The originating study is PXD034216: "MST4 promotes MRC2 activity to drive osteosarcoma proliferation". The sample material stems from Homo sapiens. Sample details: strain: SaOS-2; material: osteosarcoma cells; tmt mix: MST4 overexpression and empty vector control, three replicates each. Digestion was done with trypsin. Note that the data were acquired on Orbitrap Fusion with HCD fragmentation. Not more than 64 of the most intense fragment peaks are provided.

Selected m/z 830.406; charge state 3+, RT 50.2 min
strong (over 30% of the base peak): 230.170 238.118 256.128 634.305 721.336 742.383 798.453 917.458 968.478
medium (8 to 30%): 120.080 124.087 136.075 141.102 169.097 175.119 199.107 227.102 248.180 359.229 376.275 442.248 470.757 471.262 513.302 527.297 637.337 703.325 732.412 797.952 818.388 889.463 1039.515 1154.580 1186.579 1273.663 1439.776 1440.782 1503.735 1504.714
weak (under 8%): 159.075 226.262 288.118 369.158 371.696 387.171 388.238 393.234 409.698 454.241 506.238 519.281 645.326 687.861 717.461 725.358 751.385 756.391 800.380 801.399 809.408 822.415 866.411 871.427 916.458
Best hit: (tmt)-SAMDSPVPASMFAPEPSSPGAAR (firm)
Modifications: a TMT 6/10/11-plex tag on the N-terminus; Intensity explained: 66%; Cleavages seen: 14 of 22; Neutral mass: 2488.196 Da
Peak labels: 120.08 imm F, 141.10 internal PA-CO, 159.08 internal AS, 169.10 internal PA, 175.12 y1, 199.11 internal PE-CO, 227.10 internal PE, 230.17 whole tag, 238.12 internal PAS-H2O, 256.13 internal PAS, 371.70 y8²⁺, 387.17 internal PASM, 388.24 b2, 454.24 y5-NH3, 471.26 y5, 519.28 b3, 634.31 b4, 645.33 y7, 703.33 b5-H2O, 721.34 b5, 725.36 y8-NH3, 742.38 y8, 800.38 b6-H2O, 818.39 b6, 871.43 y9, 889.46 a7, 917.46 b7, 968.48 y10, 1039.52 y11, 1186.58 y12